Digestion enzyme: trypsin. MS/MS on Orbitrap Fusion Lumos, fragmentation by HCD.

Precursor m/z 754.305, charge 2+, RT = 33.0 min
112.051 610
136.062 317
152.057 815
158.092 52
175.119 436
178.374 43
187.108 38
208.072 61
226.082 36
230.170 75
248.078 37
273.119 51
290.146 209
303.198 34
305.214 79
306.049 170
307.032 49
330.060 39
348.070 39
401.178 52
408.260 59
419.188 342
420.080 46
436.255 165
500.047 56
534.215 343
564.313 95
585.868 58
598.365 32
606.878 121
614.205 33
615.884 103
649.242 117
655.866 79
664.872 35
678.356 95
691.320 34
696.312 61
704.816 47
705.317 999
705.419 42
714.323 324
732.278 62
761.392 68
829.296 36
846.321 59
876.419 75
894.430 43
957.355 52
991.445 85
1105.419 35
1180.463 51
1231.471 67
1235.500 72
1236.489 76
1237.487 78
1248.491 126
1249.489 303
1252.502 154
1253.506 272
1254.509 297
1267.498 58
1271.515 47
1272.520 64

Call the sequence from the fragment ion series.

The precursor at m/z 754.305 with charge 2+ has a neutral mass of 1506.595 Da.

Beginning at water plus a proton (19.018), read the y ions from the C-terminus:
y1 175.119: +156.101 = R
y2 290.146: +115.027 = D
y3 419.188: +129.042 = E
y4 534.215: +115.027 = D
y5 649.242: +115.027 = D
Last y ion to MH+: 858.36 = residues not identified by this step

We read the b series from the N-terminus, starting from a proton (1.007):
b1 436.255: +435.248 = M with the terminal +304.21
b2 564.313: +128.058 = Q
b3 678.356: +114.043 = N

b 678.356 plus y 649.242 differs from the neutral mass plus two protons by 181.01 = T(+79.97)

With a calculated mass of 1506.598 Da, [TMTpro]-MQNT[Phospho]DDEDR is the matched peptide.

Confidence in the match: 99%
Marked peaks: parent-98^2+ at 705.32; y1 at 175.12; y4 at 534.22; y3 at 419.19; y2 at 290.15; b1 at 436.26; y5 at 649.24; b2 at 564.31; b3 at 678.36; b6-98 at 991.45; whole tag at 305.21; b5-98 at 876.42; b4-98 at 761.39; y6-98 at 732.28; a1 at 408.26; y7-98 at 846.32; y1-17 at 158.09; y3-18 at 401.18; y2-17 at 273.12